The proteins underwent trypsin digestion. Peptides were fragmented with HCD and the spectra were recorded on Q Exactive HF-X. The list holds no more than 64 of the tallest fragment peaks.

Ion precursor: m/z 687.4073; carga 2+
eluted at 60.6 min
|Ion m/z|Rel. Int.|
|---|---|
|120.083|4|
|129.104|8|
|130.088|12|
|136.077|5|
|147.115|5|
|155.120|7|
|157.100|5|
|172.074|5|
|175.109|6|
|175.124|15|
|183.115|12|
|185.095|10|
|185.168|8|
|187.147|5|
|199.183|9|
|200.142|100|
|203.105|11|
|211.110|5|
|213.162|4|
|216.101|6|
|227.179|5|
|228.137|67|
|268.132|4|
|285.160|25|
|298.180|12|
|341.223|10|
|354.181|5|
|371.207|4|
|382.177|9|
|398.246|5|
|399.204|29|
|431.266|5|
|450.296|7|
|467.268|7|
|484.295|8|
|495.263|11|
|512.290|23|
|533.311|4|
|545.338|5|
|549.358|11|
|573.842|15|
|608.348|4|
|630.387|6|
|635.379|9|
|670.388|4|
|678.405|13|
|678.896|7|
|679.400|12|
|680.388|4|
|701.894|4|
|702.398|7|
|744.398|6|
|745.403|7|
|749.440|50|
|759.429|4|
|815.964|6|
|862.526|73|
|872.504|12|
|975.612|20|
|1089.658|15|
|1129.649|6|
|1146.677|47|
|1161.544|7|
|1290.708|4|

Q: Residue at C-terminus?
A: R, that is, arginine.

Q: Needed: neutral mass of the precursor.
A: M = (m/z − 1.00728) × 2 = 1372.800 Da.

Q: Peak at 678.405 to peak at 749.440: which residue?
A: The gap amounts to 71.035; the matching residue is alanine (A) at residue mass 71.037.

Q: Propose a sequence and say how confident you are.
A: NLGNIIAEVFKR [99%]

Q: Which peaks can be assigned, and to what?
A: 200.142 (a2), 862.526 (y7), 228.137 (b2), 749.440 (y6), 1146.677 (y10), 399.204 (b4), 285.160 (b3), 512.290 (b5), 975.612 (y8), 573.842 (y10 2+), 1089.658 (y9), 175.124 (y1), 678.405 (y5), 549.358 (y4), 495.263 (b5-NH3), 341.223 (internal NII), 199.183 (internal II-CO), 382.177 (b4-NH3), 484.295 (a5), 678.896 (prec-NH3 2+), 630.387 (y11 2+), 1129.649 (y10-NH3), 211.110 (b2-NH3), 227.179 (internal II), 172.074 (internal GN), 398.246 (internal LGNI), 268.132 (b3-NH3), 120.083 (F immonium), 608.348 (b6-NH3), 371.207 (a4)

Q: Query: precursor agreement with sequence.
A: The expected m/z is 687.3986, making the error +12.6 ppm.

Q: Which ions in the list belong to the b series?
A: b2, b3, b4 and b5.

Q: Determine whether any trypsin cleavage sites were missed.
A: Cleavage was missed after K11, for a total of 1.

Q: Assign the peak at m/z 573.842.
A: m/z 573.842 is labelled y10 2+, which refers to the last 10 residues (GNIIAEVFKR), charge 2+.